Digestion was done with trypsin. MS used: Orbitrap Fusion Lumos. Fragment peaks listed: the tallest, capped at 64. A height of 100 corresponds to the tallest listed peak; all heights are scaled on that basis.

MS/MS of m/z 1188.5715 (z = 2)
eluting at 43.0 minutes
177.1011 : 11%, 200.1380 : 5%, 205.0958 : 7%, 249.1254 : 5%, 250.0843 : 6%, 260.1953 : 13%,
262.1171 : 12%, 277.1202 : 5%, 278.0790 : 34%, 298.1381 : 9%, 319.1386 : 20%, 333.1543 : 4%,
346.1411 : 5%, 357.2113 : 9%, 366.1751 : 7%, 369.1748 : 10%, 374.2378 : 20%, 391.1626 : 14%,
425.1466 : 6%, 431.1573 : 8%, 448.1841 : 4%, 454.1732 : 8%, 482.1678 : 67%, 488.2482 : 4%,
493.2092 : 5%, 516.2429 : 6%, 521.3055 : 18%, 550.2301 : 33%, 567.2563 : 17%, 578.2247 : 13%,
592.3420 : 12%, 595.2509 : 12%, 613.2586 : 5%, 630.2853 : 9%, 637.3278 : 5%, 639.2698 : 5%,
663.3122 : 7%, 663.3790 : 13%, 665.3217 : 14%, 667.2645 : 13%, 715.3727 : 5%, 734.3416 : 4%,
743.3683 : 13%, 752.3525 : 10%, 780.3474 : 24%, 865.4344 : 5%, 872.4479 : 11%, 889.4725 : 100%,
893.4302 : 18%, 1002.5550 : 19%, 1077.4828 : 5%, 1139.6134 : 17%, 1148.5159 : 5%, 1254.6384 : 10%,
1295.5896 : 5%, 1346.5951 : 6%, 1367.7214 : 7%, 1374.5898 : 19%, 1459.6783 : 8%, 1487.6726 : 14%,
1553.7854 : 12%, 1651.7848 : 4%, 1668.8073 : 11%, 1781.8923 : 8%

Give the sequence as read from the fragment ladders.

Precursor: m/z 1188.5715; charge: 2+; neutral mass: 2375.128 Da.

Starting from water plus a proton (19.018), the y series reads from the C-terminus:
y2 260.1953: +241.1775 = maybe K + L/I; order not shown
y3 374.2378: +114.0425 = N
y4 521.3055: +147.0677 = F
y5 592.3420: +71.0365 = A
y6 663.3790: +71.0370 = A
y8 889.4725: +226.0935 = maybe E + P; order not shown
y9 1002.5550: +113.0825 = L/I
y10 1139.6134: +137.0584 = H
y11 1254.6384: +115.0250 = D
y12 1367.7214: +113.0830 = L/I
y? 1553.7854: +186.0640 = maybe W, or A + D, or E + G; order not shown
y? 1668.8073: +115.0219 = D
y? 1781.8923: +113.0850 = L/I
The last y ion falls 594.24 short of MH+, which corresponds to a gap (residues unknown)

b series (read from the N-terminus; start 1.007, a proton):
b2 205.0958: +204.0885 = maybe F + G; order not shown
b3 319.1386: +114.0428 = N
b4 482.1678: +163.0292 = M(+31.99)
b5 595.2509: +113.0831 = L/I
b? 1374.5898: +779.3389 = a gap (residues unknown)
b? 1487.6726: +113.0828 = L/I

Combined: <204.0885>NM[Dioxidation]LLD<186.0640>LDHL<226.0935>AAFN<241.1775>. These steps give only the mass of each gap. Each L may be isoleucine.

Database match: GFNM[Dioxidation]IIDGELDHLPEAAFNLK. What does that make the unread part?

GF weighs 204.090, for the gap of 204.0885.
GE weighs 186.064, for the gap of 186.0640.
PE weighs 226.095, for the gap of 226.0935.
LK weighs 241.179, for the gap of 241.1775.
Peptide mass: 2375.147 Da (calculated).

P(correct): 90%
Marked peaks:
a2: 177.1011
b2: 205.0958
M[Dioxidation]I-CO internal: 249.1254
NM[Dioxidation]-CO internal: 250.0843
y2: 260.1953
FN internal: 262.1171
M[Dioxidation]I internal: 277.1202
NM[Dioxidation] internal: 278.0790
PEA internal: 298.1381
b3: 319.1386
AFN internal: 333.1543
y3-NH3: 357.2113
LDH internal: 366.1751
PEAA internal: 369.1748
y3: 374.2378
NM[Dioxidation]I internal: 391.1626
FNM[Dioxidation] internal: 425.1466
a4: 454.1732
b4: 482.1678
PEAAF internal: 516.2429
y4: 521.3055
a5: 567.2563
b5-NH3: 578.2247
y5: 592.3420
b5: 595.2509
PEAAFN internal: 630.2853
y6: 663.3790
y8-NH3: 872.4479
y8: 889.4725
y9: 1002.5550
y10: 1139.6134
y11: 1254.6384
a12: 1346.5951
y12: 1367.7214
b12: 1374.5898
a13: 1459.6783
b13: 1487.6726
y14: 1553.7854
y15-NH3: 1651.7848
y15: 1668.8073
y16: 1781.8923